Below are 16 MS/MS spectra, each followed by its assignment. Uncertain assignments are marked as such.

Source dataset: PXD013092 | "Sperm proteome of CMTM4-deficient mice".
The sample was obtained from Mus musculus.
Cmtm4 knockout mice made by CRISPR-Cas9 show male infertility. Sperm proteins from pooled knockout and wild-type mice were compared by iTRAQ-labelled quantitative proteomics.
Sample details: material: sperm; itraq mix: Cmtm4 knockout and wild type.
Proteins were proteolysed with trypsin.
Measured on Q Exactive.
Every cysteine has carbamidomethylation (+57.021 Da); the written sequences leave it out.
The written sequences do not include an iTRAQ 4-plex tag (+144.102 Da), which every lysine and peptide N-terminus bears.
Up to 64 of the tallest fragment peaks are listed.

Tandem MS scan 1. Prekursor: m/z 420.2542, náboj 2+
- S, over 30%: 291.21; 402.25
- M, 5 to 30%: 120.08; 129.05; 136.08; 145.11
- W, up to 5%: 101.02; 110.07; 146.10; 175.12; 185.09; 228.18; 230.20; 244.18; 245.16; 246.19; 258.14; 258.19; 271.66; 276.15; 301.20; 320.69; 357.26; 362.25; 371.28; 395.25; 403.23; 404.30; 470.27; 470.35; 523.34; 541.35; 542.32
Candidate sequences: not identified
Neutral mass: 838.494 Da

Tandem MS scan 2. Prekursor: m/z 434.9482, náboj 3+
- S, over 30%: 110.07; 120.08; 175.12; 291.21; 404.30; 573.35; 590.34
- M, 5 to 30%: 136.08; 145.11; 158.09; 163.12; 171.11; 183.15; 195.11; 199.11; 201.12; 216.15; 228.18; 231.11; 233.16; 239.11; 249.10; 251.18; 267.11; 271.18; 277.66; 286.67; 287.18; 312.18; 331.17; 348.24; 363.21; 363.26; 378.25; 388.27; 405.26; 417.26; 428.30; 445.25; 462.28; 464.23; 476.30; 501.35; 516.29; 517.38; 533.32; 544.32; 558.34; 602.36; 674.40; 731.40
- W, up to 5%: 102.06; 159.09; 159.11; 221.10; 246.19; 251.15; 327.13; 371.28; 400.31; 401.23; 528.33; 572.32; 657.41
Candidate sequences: {"AFVAGVLPLK": "strong, 85%", "other": "very weak, 15%"}
Modifications: only the fixed ones
Molecular formula: C58[13C]6H107N13[15N]2O13
Calculated mass: 1301.8315 Da
Protein match: RNA 3'-terminal phosphate cyclase (RtcA, Q9D7H3)
Location: 196-205
Neutral mass: 1301.823 Da
Peak labels:
y1: 291.21
immonium F: 120.08
y2: 404.30
b5: 590.34
whole tag: 145.11
y3: 501.35
b3: 462.28
b2: 363.21
b4: 533.32
y3^2: 251.18
b1: 216.15

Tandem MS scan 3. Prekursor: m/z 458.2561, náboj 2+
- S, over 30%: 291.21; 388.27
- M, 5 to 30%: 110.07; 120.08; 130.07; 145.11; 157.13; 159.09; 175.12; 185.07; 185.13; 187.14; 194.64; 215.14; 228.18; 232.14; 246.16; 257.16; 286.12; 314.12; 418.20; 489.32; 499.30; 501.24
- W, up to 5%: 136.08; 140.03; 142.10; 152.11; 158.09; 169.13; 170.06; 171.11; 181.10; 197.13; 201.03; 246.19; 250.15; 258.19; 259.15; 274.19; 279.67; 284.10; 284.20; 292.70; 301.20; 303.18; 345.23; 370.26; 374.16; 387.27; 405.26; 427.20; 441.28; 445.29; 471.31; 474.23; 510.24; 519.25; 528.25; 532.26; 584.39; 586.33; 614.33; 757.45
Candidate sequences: not identified
Neutral mass: 914.498 Da

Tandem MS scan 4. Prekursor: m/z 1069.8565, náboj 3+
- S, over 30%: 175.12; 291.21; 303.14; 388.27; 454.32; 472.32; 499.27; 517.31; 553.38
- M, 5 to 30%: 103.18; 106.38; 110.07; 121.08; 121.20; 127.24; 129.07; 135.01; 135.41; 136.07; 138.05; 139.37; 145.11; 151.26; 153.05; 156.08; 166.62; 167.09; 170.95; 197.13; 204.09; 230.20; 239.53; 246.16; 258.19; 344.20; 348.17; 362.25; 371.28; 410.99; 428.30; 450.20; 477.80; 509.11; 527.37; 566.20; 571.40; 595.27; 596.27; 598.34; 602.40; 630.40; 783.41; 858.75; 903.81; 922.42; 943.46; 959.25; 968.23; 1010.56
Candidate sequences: no peptide assigned
Neutral mass: 3206.548 Da

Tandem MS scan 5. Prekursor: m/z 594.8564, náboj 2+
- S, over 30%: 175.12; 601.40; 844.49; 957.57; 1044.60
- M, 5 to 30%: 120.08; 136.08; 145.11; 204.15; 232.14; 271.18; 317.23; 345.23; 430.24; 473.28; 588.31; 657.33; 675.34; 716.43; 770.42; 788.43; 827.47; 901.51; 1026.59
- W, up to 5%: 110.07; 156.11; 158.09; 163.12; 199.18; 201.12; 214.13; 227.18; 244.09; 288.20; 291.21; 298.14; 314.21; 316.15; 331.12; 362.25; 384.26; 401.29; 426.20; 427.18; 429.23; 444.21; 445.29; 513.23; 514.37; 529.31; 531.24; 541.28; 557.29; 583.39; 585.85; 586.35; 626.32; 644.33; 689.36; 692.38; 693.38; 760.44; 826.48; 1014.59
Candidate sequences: none found
Neutral mass: 1187.698 Da

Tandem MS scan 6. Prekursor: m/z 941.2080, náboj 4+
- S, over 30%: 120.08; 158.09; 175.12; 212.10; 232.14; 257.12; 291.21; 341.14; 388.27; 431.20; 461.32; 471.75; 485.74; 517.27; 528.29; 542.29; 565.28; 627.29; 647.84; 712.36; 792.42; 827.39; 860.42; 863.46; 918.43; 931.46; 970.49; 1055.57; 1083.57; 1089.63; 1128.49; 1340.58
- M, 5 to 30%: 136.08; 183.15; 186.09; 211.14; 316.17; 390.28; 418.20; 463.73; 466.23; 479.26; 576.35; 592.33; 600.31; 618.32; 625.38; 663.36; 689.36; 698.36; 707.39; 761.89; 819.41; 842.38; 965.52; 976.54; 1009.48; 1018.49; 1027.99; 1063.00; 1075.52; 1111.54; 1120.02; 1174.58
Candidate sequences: unassigned
Neutral mass: 3760.803 Da

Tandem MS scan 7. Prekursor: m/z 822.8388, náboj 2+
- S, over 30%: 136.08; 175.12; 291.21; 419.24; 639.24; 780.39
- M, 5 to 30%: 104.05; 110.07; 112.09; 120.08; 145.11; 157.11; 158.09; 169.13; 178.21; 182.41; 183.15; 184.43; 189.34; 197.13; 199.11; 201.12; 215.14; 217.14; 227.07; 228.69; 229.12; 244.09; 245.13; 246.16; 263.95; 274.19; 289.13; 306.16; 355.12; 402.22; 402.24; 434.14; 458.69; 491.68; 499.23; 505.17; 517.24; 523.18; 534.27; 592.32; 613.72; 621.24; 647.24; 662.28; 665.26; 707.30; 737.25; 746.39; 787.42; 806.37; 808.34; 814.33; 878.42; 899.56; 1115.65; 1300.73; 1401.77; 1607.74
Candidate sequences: no confident match
Neutral mass: 1643.663 Da

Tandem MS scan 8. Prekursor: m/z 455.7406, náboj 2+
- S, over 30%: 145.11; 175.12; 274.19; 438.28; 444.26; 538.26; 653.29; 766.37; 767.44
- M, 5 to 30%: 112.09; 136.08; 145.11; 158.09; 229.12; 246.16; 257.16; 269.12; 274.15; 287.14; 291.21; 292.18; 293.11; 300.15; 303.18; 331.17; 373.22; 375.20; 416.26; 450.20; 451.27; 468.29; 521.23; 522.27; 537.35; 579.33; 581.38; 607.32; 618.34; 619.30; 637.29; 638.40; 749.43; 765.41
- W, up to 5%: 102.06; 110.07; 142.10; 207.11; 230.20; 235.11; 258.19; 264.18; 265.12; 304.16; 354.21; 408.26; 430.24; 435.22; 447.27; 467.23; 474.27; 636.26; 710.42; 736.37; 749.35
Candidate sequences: unassigned
Neutral mass: 909.467 Da

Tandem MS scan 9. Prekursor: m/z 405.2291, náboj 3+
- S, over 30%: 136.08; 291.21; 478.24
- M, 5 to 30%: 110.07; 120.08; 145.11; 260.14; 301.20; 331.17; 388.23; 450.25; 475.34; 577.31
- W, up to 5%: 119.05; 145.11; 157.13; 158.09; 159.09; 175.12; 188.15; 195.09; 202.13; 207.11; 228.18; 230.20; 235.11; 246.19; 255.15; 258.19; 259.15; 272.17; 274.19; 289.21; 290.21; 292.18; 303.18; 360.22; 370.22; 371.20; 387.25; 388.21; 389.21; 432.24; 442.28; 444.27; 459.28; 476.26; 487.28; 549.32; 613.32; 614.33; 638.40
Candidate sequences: no confident match
Neutral mass: 1212.665 Da

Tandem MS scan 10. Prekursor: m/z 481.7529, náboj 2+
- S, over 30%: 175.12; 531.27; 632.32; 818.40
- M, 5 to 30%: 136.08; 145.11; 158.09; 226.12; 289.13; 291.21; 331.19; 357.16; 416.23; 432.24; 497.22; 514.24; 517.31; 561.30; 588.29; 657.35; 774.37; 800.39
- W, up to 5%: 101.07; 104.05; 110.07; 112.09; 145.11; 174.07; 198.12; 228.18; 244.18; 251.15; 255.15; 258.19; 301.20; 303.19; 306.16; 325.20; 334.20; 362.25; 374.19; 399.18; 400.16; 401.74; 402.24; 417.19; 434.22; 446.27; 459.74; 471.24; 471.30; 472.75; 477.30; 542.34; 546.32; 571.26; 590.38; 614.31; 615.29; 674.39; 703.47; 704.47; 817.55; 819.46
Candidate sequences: no reliable match
Neutral mass: 961.491 Da

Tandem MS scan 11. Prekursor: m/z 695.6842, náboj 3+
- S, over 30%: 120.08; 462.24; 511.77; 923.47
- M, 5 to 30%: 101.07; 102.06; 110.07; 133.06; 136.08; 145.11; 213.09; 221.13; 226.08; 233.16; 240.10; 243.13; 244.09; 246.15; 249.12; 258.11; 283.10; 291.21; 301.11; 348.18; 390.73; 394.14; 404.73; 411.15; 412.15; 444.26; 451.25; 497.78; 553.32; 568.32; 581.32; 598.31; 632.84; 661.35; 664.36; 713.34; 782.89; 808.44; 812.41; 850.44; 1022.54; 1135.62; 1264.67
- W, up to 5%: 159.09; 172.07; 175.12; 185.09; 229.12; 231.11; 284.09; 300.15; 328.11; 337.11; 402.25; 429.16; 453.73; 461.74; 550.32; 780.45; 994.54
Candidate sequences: unidentified
Neutral mass: 2084.031 Da

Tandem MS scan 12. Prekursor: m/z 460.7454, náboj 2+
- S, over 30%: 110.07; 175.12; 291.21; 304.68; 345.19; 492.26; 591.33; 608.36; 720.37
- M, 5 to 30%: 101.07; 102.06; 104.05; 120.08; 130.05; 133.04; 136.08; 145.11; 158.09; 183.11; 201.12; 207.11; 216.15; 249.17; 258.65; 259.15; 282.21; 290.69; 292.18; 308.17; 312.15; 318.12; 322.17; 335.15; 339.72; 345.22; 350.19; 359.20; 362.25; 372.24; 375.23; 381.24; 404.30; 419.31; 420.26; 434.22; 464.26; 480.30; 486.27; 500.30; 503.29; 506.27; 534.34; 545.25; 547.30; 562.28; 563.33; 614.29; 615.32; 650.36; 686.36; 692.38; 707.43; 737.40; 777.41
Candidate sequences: not identified
Neutral mass: 919.476 Da

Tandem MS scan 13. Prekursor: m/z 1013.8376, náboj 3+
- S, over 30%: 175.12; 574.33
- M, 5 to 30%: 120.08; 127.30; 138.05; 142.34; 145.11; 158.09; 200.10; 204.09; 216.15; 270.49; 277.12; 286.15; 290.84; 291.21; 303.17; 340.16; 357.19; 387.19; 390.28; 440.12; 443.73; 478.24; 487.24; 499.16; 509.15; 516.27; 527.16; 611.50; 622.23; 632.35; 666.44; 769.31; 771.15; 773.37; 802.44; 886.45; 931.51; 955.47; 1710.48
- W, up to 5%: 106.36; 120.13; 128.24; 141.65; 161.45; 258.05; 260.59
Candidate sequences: no peptide assigned
Neutral mass: 3038.491 Da

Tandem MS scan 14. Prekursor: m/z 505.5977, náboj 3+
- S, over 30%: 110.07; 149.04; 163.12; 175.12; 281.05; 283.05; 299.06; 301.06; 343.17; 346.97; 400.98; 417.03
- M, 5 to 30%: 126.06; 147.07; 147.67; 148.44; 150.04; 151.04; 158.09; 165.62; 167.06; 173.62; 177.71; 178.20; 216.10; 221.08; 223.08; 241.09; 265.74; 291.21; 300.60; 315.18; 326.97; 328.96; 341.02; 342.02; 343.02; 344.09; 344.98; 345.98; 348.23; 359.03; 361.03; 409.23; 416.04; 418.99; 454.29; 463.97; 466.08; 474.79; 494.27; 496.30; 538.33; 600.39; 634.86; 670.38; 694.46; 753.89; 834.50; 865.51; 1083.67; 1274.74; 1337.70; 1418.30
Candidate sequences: unidentified
Neutral mass: 1513.771 Da

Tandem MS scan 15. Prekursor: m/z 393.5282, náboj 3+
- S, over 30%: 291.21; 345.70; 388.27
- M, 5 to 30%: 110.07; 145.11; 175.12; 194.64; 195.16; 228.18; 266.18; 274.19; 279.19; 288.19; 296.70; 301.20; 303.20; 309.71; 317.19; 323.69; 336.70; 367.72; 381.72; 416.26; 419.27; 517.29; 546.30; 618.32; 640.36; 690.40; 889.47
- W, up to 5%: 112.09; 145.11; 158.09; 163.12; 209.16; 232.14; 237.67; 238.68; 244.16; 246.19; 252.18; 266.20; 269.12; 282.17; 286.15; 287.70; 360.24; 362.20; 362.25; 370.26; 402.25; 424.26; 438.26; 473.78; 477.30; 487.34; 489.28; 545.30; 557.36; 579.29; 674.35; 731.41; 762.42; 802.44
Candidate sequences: unidentified
Neutral mass: 1177.563 Da

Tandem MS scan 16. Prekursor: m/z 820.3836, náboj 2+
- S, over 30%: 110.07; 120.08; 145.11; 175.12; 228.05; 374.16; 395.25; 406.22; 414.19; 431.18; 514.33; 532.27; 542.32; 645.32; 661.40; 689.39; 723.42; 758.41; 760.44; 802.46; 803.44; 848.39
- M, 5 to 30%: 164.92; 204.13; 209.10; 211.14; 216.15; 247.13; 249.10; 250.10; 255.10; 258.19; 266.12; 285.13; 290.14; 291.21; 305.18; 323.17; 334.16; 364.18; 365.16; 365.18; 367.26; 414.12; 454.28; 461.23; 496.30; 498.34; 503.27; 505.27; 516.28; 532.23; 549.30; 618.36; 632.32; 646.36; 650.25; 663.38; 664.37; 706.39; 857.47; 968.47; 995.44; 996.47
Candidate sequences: unknown
Neutral mass: 1638.753 Da